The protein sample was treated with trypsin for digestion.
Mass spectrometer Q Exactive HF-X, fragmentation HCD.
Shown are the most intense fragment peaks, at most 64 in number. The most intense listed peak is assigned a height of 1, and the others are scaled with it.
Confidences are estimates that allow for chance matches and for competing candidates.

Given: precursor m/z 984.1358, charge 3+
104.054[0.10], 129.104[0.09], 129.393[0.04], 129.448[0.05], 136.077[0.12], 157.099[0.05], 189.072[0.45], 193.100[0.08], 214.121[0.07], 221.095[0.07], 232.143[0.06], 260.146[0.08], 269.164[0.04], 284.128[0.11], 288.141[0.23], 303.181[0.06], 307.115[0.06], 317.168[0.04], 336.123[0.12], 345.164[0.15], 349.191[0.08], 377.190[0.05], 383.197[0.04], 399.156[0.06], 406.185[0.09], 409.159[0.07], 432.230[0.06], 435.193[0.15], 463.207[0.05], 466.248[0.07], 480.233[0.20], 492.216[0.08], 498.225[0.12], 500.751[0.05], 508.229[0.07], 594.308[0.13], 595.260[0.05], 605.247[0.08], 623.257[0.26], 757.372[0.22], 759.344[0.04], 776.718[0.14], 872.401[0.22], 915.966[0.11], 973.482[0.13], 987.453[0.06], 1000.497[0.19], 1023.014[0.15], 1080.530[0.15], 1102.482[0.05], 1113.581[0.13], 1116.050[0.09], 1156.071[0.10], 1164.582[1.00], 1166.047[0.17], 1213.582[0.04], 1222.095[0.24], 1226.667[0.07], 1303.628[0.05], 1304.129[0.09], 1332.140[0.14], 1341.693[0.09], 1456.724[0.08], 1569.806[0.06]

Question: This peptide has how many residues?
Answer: It has 27 residues.

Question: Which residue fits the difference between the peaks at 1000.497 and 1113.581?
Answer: With a residue mass of 113.084, leucine or isoleucine (L/I) matches the gap of 113.084.

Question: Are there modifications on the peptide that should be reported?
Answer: No, none.

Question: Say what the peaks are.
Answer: y2 +GR at 232.14 | y3 +A at 303.18 | y4 +Y at 466.25 | y6 +GA at 594.31 | y7 +Y at 757.37 | y8 +D at 872.40 | y9 +K at 1000.50 | y9++ at 500.75 | y10 +I at 1113.58 | y11 +I at 1226.67 | y12 +D at 1341.69 | y13 +D at 1456.72 | y14 +L at 1569.81 | y16++ +NF at 915.97 | y17++ +D at 973.48 | y18++ +V at 1023.01 | y19++ +D at 1080.53 | y20++ +A at 1116.05 | y21++ +P at 1164.58 | y22++ +D at 1222.10 | y23++ +Y at 1303.63 | y24++ +G at 1332.14 | b2 +MG at 189.07 | b3 +V at 288.14 | b4 +G at 345.16 | b5 +Y at 508.23 | b6 +D at 623.26 | y21-NH3++ at 1156.07 | y22-NH3++ at 1213.58 | b6-H2O at 605.25 | a3 at 260.15 | a4 at 317.17 | a5 at 480.23 | a6 at 595.26 | internal GV-CO at 129.10 | internal GV at 157.10 | internal GY-CO at 193.10 | internal GVG at 214.12 | internal GY at 221.10 | internal DPA at 284.13 | internal GYD at 336.12 | internal PADV at 383.20 | internal DPAD at 399.16 | internal VGYD at 435.19 | internal PADVD at 498.23 | imm. M at 104.05 | imm. Y at 136.08 | y23++ isotope at 1304.13

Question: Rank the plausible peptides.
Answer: MGVGYDPADVDNFLDDIIKDYGAYAGR
Certainty: 0.99